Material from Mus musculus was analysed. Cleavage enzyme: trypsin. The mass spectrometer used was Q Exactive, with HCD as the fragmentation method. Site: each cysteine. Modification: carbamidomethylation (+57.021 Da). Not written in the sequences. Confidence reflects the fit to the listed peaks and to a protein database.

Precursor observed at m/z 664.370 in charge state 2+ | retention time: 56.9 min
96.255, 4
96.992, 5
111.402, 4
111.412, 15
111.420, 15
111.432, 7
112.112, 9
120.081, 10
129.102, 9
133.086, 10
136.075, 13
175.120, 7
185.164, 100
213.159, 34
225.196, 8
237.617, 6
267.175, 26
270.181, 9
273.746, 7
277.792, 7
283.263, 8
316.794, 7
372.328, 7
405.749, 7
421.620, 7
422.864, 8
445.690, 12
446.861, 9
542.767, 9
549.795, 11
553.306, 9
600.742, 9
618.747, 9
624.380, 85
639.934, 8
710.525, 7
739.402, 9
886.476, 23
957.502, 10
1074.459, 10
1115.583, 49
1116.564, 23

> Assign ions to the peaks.
185.164 a2
624.380 y6
1115.583 y11
213.159 b2
267.175 y3
886.476 y8
120.081 immonium F
270.181 b3
739.402 y7

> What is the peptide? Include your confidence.
VLGTAFDPFLGGK(+6), almost certain, 99%

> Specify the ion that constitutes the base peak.
The identity of the m/z 185.164 peak is a2: the first 2 residues (VL), charge 1+, minus CO.

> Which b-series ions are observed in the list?
b2 and b3.

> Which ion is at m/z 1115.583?
The ion at m/z 1115.583 is y11, corresponding to the last 11 residues (GTAFDPFLGGK), charge 1+.